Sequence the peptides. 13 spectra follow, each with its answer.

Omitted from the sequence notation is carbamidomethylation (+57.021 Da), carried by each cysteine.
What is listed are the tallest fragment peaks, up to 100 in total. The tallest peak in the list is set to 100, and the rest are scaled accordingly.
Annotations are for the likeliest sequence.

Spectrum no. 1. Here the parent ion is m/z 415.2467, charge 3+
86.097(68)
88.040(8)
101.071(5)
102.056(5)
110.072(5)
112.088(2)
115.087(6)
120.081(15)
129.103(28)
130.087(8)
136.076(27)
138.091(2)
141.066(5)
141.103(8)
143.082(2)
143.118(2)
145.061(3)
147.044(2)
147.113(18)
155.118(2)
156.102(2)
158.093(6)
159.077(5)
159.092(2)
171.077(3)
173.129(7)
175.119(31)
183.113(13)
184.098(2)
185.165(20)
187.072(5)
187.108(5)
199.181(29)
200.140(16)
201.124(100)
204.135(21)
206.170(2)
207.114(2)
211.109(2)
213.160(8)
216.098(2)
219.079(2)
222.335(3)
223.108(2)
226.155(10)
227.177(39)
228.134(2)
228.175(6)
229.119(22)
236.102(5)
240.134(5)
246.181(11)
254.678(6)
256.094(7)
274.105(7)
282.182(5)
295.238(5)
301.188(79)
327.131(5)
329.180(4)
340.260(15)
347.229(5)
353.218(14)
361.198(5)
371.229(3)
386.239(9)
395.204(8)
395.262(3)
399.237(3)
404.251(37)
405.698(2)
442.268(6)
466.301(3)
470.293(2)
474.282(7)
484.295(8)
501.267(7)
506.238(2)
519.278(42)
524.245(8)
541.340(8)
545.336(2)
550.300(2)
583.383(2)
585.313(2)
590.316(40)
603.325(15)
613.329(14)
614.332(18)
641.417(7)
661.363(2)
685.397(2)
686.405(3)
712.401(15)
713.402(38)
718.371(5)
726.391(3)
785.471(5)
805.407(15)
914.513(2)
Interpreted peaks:
147.113  y1 +K
246.181  y2 +V
347.229  y3 +T
404.251  y4 +G
519.278  y5 +D
590.316  y6 +A
718.371  y8 +GA
805.407  y9 +S
227.177  b2 +IL
340.260  b3 +L
583.383  b6 +VSG
129.103  y1-H2O
130.087  y1-NH3
386.239  y4-H2O
501.267  y5-H2O
199.181  a2
216.098  internal SGA
256.094  internal DGT-H2O
274.105  internal DGT
86.097  L/I immonium
88.040  D immonium
Peptide call: ILLVSGAADGTVK
P(correct): 0.99

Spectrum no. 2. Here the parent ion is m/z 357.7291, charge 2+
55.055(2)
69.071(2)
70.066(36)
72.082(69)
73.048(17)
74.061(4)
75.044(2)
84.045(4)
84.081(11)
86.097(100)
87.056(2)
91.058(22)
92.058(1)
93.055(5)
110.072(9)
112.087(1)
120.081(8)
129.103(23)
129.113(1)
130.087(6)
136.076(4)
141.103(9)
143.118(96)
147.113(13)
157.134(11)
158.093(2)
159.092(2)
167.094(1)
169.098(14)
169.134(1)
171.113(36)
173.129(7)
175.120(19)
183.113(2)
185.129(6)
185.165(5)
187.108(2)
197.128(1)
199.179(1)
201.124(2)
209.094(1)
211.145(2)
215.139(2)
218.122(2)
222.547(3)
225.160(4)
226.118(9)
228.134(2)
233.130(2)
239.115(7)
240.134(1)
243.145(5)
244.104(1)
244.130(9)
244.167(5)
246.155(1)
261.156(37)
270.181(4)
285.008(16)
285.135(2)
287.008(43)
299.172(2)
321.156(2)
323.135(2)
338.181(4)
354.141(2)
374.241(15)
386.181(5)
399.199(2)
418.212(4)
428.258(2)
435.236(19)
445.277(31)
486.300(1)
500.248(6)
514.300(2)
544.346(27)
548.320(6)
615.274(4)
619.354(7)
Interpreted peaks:
147.113  y1 +K
261.156  y2 +N
374.241  y3 +I
445.277  y4 +A
544.346  y5 +V
171.113  b2 +GL
270.181  b3 +V
129.103  y1-H2O
130.087  y1-NH3
243.145  y2-H2O
244.130  y2-NH3
143.118  a2
157.134  internal AI-CO
185.129  internal AI
228.134  internal IN
299.172  internal AIN
72.082  V immonium
84.081  K-NH3 immonium
86.097  L/I immonium
87.056  N immonium
Peptide call: GLVAINK
P(correct): 0.90

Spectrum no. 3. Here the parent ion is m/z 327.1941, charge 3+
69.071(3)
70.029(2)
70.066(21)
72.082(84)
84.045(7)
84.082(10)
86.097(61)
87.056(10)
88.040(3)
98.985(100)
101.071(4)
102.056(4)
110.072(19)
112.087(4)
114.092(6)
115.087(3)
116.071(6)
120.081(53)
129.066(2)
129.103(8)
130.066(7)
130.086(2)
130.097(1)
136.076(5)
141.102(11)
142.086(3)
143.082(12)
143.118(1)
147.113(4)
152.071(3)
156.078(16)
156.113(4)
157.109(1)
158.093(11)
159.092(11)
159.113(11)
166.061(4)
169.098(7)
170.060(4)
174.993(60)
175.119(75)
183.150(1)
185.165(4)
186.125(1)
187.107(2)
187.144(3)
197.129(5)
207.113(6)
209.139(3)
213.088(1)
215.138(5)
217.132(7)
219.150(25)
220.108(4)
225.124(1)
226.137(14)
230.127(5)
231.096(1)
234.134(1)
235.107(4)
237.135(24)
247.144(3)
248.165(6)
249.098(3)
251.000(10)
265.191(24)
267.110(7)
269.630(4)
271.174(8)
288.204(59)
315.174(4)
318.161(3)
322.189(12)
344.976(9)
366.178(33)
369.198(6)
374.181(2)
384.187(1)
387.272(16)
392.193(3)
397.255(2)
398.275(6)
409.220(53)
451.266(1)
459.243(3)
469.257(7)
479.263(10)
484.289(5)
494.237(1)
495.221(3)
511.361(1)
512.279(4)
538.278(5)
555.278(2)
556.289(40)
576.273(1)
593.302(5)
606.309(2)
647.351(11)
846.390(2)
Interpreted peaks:
175.119  y1 +R
288.204  y2 +I
387.272  y3 +V
237.135  b2 +VH
366.178  b3 +E
479.263  b4 +L
593.302  b5 +N
157.109  y1-H2O
158.093  y1-NH3
271.174  y2-NH3
484.289  y4-NH3
576.273  b5-NH3
209.139  a2
451.266  a4
494.237  internal HELN
72.082  V immonium
84.045  E-H2O immonium
86.097  L/I immonium
87.056  N immonium
102.056  E immonium
110.072  H immonium
112.087  R-NH3 immonium
Peptide call: VHELNVIR
P(correct): 0.99

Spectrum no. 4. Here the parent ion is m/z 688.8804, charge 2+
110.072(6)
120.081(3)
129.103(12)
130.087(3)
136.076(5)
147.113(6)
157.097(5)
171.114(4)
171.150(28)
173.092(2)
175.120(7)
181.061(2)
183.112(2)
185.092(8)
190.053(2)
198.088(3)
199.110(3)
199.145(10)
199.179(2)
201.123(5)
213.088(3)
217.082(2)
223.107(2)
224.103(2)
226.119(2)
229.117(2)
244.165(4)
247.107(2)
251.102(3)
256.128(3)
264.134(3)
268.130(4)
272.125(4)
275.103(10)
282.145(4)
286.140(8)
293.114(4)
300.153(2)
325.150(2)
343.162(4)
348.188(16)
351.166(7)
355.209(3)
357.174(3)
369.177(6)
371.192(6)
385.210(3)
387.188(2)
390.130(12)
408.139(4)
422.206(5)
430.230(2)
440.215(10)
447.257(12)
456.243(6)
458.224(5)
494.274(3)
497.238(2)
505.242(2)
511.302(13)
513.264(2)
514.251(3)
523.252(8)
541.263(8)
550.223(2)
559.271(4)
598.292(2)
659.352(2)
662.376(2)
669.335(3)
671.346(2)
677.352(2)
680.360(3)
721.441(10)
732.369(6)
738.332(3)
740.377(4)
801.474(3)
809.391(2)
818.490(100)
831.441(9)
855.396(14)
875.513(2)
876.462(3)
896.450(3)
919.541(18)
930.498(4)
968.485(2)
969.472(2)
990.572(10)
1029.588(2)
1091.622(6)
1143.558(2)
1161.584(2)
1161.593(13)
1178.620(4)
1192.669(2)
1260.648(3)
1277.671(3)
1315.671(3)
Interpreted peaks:
175.120  y1 +R
511.302  y5
721.441  y7 +PL
818.490  y8 +P
919.541  y9 +T
990.572  y10 +A
1091.622  y11 +T
1192.669  y12 +T
185.092  b2 +SP
286.140  b3 +T
387.188  b4 +T
458.224  b5 +A
559.271  b6 +T
494.274  y5-NH3
268.130  b3-H2O
369.177  b4-H2O
440.215  b5-H2O
541.263  b6-H2O
157.097  a2
430.230  a5
680.360  prec-NH3^2
171.114  internal PT-CO
173.092  internal TA
199.110  internal PT
282.145  internal PTT-H2O
300.153  internal PTT
371.192  internal PTTA
Peptide call: SPTTATPPLPPAAR
P(correct): 0.99

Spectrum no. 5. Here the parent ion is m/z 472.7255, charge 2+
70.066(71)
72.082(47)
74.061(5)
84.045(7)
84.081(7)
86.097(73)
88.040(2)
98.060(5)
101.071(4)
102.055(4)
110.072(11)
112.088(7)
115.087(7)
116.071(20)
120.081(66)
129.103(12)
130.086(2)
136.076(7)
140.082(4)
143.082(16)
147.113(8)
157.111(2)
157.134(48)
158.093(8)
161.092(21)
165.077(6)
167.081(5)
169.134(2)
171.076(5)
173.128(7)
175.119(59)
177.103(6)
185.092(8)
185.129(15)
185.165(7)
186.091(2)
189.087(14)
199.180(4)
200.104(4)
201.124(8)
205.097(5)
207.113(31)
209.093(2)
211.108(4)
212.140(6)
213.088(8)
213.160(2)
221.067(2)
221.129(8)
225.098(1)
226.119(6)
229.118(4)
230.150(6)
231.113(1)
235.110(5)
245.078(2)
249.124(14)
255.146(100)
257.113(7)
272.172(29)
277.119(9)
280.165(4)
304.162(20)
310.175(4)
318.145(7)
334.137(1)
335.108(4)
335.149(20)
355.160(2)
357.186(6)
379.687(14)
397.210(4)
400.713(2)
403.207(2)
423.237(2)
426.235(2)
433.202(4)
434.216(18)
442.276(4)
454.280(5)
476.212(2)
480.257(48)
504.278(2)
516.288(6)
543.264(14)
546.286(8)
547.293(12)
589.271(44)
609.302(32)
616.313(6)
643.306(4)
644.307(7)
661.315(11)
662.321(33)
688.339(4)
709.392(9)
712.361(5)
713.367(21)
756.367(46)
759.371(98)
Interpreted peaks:
175.119  y1 +R
423.237  y3 +FT
480.257  y4 +G
609.302  y5 +E
756.367  y6 +F
189.087  b2 +ST
157.111  y1-H2O
158.093  y1-NH3
171.076  b2-H2O
318.145  b3-H2O
161.092  a2
74.061  T immonium
84.045  E-H2O immonium
102.055  E immonium
112.088  R-NH3 immonium
120.081  F immonium
Peptide call: STFEGFTR
P(correct): 0.99

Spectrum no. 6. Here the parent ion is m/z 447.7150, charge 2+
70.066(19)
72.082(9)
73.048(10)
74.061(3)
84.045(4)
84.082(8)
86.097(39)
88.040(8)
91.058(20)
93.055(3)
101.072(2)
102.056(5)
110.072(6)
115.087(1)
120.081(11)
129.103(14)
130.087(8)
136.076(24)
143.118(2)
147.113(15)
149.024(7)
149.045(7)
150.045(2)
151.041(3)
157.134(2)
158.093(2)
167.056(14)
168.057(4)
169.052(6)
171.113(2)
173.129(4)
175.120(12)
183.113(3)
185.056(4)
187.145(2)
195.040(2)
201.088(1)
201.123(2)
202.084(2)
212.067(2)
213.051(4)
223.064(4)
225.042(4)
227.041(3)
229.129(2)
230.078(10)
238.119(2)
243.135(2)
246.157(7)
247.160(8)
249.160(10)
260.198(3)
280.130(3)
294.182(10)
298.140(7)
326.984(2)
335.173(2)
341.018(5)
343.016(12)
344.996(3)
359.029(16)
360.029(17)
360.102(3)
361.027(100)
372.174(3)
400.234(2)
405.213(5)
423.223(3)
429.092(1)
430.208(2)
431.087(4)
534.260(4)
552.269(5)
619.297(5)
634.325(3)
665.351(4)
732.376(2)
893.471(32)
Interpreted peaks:
147.113  y1 +K
294.182  y2 +F
423.223  y3 +E
552.269  y4 +E
665.351  y5 +I
230.078  b2 +DN
129.103  y1-H2O
130.087  y1-NH3
405.213  y3-H2O
534.260  y4-H2O
212.067  b2-H2O
213.051  b2-NH3
88.040  a1
202.084  a2
372.174  internal IEE
84.045  E-H2O immonium
84.082  K-NH3 immonium
86.097  L/I immonium
102.056  E immonium
120.081  F immonium
Peptide call: DNIEEFK
P(correct): 0.99

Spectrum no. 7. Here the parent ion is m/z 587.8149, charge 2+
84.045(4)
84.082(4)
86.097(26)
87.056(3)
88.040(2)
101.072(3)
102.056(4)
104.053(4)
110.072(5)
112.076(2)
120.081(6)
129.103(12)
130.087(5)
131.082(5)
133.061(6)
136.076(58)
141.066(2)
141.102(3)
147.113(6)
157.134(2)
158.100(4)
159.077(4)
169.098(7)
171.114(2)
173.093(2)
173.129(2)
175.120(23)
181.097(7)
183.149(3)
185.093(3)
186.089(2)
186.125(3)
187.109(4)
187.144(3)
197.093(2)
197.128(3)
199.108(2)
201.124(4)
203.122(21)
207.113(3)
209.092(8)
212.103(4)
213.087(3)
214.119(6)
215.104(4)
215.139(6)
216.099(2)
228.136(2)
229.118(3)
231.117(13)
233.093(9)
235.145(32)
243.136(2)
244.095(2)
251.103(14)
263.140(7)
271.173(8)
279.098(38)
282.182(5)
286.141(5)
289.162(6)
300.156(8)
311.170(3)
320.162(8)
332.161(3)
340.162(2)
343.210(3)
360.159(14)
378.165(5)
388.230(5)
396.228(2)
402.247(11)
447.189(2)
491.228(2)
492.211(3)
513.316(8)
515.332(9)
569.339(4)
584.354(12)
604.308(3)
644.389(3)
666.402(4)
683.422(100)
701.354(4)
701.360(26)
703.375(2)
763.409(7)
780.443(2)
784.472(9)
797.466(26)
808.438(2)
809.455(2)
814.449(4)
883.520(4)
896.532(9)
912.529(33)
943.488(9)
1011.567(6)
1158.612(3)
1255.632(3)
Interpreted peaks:
175.120  y1 +R
289.162  y2 +N
402.247  y3 +I
515.332  y4 +I
683.422  y6 +PA
797.466  y7 +N
896.532  y8 +V
1011.567  y9 +D
279.098  b2 +YD
378.165  b3 +V
492.211  b4 +N
569.339  y5-NH3
666.402  y6-NH3
780.443  y7-NH3
360.159  b3-H2O
251.103  a2
141.102  internal PA-CO
169.098  internal PA
186.125  internal VN-CO
187.109  internal DV-CO
212.103  internal NP
214.119  internal VN
215.104  internal DV
228.136  internal IN
282.182  internal PAI
311.170  internal VNP
396.228  internal NPAI
86.097  L/I immonium
87.056  N immonium
88.040  D immonium
136.076  Y immonium
Peptide call: YDVNPAIINR
P(correct): 0.99

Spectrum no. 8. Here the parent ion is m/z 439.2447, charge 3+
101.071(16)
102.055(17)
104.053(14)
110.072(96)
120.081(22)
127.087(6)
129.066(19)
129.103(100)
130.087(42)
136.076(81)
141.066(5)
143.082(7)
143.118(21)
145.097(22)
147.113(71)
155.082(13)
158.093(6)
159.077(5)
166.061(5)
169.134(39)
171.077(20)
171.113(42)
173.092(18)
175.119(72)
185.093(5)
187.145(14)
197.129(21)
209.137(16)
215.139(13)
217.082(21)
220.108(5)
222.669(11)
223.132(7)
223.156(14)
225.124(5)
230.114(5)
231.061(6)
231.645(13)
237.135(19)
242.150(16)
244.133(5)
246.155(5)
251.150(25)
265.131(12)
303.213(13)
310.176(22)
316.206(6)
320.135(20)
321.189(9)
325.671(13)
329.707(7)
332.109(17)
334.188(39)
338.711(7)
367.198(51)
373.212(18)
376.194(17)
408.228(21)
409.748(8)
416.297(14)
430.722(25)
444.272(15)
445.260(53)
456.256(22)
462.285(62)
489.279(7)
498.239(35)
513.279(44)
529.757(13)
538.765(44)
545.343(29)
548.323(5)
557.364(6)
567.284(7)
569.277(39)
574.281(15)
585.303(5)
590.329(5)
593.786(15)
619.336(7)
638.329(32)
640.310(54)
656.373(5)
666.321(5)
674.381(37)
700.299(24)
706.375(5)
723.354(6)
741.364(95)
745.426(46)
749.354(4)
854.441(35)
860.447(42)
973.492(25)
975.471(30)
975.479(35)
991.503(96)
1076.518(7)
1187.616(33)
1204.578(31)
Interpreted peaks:
147.113  y1 +K
310.176  y2 +Y
367.198  y3 +G
498.239  y4 +M
569.277  y5 +A
640.310  y6 +A
741.364  y7 +T
854.441  y8 +L
991.503  y9 +H
1187.616  y11 +PV
462.285  b4
231.645  b4^2
338.711  b6^2 +LT
409.748  b8^2 +AA
129.103  y1-H2O
130.087  y1-NH3
723.354  y7-H2O
973.492  y9-H2O
444.272  b4-H2O
445.260  b4-NH3
223.132  b4-NH3^2
329.707  b6-H2O^2
143.082  internal AA
145.097  internal TA-CO
155.082  internal TA-H2O
169.134  internal PV-CO
173.092  internal TA
187.145  internal LT-CO
197.129  internal PV
215.139  internal LT
223.156  internal HL-CO
237.135  internal VH
251.150  internal HL
334.188  internal PVH
548.323  internal PVHLT
104.053  M immonium
110.072  H immonium
136.076  Y immonium
Peptide call: KPVHLTAAMGYK
P(correct): 0.99

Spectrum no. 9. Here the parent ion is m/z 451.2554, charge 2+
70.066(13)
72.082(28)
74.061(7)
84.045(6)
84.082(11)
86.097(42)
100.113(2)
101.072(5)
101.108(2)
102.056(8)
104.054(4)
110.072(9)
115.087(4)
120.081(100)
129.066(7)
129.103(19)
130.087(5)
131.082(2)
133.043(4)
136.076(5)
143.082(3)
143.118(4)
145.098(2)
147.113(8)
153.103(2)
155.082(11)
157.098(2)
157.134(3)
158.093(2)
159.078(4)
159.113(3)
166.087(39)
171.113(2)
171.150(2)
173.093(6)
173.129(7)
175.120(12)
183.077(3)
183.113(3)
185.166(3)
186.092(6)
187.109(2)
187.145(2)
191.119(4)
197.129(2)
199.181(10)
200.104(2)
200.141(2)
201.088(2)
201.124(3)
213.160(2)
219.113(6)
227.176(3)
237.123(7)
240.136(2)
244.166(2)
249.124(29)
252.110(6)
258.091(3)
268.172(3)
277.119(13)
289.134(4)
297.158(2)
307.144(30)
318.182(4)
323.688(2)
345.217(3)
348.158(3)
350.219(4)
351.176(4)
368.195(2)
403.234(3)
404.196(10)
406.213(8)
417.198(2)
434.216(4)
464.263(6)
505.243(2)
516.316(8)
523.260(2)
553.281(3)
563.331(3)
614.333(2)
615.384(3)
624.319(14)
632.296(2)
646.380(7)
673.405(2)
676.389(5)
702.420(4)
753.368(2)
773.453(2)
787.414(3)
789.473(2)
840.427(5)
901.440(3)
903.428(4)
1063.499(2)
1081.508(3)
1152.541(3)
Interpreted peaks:
175.120  y1 +R
403.234  y3 +LD
516.316  y4 +L
615.384  y5 +V
702.420  y6 +S
773.453  y7 +A
129.066  b2 +GA
200.104  b3 +A
158.093  y1-NH3
368.195  b5-H2O
101.072  a2
72.082  V immonium
86.097  L/I immonium
Peptide call: GAASVLLDR
P(correct): 0.99

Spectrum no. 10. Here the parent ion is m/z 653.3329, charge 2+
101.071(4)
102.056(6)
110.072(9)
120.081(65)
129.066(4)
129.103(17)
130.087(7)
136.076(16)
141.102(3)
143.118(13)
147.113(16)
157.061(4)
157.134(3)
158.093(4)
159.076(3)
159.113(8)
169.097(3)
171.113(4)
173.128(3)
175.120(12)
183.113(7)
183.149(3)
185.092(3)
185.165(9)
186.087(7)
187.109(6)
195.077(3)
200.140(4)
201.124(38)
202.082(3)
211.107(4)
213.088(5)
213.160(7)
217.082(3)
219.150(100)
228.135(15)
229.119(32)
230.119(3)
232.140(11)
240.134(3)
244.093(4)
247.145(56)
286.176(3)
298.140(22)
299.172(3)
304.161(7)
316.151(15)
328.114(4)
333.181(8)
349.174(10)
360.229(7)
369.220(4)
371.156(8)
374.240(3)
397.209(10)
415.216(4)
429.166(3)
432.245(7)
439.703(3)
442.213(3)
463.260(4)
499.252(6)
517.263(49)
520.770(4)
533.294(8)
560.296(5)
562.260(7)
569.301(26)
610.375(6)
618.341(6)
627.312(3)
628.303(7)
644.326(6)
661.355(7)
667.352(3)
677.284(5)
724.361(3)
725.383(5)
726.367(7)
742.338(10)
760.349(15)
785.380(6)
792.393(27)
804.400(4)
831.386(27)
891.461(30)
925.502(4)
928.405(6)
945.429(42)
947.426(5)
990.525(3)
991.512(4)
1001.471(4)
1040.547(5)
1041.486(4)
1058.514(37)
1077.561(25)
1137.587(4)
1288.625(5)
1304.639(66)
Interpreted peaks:
147.113  y1 +K
333.181  y3 +GE
432.245  y4 +V
533.294  y5 +T
661.355  y6 +Q
792.393  y7 +M
891.461  y8 +V
990.525  y9 +V
1077.561  y10 +S
229.119  b2 +VE
316.151  b3 +S
415.216  b4 +V
129.103  y1-H2O
130.087  y1-NH3
211.107  b2-H2O
298.140  b3-H2O
397.209  b4-H2O
627.312  b6-H2O
201.124  a2
286.176  internal SVV
101.071  Q immonium
102.056  E immonium
Peptide call: VESVVMQTVGEK
P(correct): 0.90

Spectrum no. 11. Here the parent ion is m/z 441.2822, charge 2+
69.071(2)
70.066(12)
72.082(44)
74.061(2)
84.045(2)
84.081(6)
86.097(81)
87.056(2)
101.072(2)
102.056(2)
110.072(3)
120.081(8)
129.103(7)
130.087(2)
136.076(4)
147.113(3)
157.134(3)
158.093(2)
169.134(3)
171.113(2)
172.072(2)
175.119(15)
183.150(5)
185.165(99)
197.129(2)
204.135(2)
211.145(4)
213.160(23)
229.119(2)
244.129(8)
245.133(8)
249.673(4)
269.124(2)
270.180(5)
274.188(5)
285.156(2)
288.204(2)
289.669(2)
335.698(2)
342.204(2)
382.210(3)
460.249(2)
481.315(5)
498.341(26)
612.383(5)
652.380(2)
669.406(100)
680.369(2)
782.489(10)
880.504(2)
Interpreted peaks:
175.119  y1 +R
288.204  y2 +L
498.341  y4 +PL
249.673  y4^2
612.383  y5 +N
669.406  y6 +G
782.489  y7 +I
213.160  b2 +VI
270.180  b3 +G
158.093  y1-NH3
481.315  y4-NH3
652.380  y6-NH3
185.165  a2
171.113  internal IG
172.072  internal GN
183.150  internal PL-CO
211.145  internal PL
269.124  internal GNP
285.156  internal IGN
382.210  internal IGNP
70.066  P immonium
72.082  V immonium
86.097  L/I immonium
87.056  N immonium
Peptide call: VIGNPLLR
P(correct): 0.99

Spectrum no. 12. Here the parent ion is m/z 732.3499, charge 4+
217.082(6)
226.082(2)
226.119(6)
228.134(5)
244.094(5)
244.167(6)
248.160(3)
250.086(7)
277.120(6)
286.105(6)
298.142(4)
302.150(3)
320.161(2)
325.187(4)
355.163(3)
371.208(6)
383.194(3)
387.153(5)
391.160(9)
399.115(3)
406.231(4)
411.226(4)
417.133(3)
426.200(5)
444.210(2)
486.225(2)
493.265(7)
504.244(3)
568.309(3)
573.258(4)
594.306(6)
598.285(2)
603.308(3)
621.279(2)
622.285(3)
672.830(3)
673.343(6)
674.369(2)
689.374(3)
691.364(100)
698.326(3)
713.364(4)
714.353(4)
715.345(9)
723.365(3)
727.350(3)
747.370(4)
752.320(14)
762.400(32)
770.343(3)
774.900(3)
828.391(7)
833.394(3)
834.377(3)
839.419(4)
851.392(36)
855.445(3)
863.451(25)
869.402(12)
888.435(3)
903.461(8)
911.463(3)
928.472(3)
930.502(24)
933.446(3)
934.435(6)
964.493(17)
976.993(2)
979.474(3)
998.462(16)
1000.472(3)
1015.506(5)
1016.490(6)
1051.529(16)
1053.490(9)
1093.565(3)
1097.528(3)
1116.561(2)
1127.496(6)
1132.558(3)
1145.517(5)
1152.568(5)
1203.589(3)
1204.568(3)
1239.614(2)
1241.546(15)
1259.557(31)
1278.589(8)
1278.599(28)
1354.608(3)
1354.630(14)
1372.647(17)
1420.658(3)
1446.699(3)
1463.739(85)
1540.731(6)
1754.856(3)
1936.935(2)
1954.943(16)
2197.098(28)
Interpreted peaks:
248.160  y2 +TK
406.231  y4 +SA
493.265  y5 +S
594.306  y6 +T
691.364  y7 +P
762.400  y8 +A
863.451  y9 +T
964.493  y10 +T
1051.529  y11 +S
1152.568  y12 +T
1239.614  y13 +S
417.133  b4
770.343  b7 +KPQ
869.402  b8 +V
1145.517  b10 +FE
573.258  b10^2
1259.557  b11 +N
1372.647  b12 +I
673.343  y7-H2O
399.115  b4-H2O
752.320  b7-H2O
851.392  b8-H2O
426.200  b8-H2O^2
998.462  b9-H2O
1127.496  b10-H2O
1241.546  b11-H2O
621.279  b11-H2O^2
1354.630  b12-H2O
727.350  b13-H2O^2
1540.731  b14-H2O
217.082  internal SE
226.082  internal EN-H2O
226.119  internal PQ
228.134  internal QV
244.094  internal EN
277.120  internal FE
325.187  internal PQV
391.160  internal FEN
444.210  internal PTSSA
504.244  internal QVFE
715.345  internal PQVFEN
Peptide call: EGDDKPQVFENIVSESTSTTAPTSSATK
P(correct): 0.99

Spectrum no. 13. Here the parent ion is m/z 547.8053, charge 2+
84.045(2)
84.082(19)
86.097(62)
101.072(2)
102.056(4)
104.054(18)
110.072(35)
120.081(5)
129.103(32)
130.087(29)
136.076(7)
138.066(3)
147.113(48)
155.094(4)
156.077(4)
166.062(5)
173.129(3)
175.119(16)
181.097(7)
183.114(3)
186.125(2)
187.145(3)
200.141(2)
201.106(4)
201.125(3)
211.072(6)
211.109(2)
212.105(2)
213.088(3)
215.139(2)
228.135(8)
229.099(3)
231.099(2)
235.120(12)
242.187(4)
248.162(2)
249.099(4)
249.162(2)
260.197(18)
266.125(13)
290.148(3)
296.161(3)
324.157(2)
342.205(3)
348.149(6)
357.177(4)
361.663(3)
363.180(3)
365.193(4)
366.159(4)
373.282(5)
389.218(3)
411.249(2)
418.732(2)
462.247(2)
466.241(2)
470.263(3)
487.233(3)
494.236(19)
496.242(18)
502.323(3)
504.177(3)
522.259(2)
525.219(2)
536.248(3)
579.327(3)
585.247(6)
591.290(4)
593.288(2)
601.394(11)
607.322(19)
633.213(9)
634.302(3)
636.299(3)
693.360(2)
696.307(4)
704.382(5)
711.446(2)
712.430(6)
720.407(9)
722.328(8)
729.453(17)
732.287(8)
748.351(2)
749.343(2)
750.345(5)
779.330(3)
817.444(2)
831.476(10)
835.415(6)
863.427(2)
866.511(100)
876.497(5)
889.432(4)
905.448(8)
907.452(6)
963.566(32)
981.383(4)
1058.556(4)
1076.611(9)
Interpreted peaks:
147.113  y1 +K
260.197  y2 +L
373.282  y3 +I
502.323  y4 +E
601.394  y5 +V
729.453  y6 +Q
866.511  y7 +H
963.566  y8 +P
229.099  b2 +MP
366.159  b3 +H
593.288  b5 +QV
722.328  b6 +E
835.415  b7 +I
129.103  y1-H2O
130.087  y1-NH3
242.187  y2-H2O
711.446  y6-H2O
712.430  y6-NH3
348.149  b3-H2O
466.241  b8-NH3^2
201.106  a2
200.141  internal QV-CO
228.135  internal QV
235.120  internal PH
266.125  internal HQ
342.205  internal VEI
357.177  internal QVE
363.180  internal PHQ
365.193  internal HQV
462.247  internal PHQV
470.263  internal QVEI
494.236  internal HQVE
591.290  internal PHQVE
84.045  E-H2O immonium
84.082  K-NH3 immonium
86.097  L/I immonium
101.072  Q immonium
102.056  E immonium
104.054  M immonium
110.072  H immonium
Peptide call: MPHQVEILK
P(correct): 0.99

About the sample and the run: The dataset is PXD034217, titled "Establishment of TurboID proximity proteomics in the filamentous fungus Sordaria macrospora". The sample under study is from Sordaria macrospora. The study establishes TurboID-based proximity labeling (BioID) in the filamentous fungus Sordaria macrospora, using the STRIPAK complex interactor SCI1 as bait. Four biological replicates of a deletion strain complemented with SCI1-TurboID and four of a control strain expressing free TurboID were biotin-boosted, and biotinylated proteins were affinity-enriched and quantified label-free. The digest was prepared with trypsin. MS used: Q Exactive HF. Fragment peaks have been charge-reduced to 1+ wherever their charge could be determined.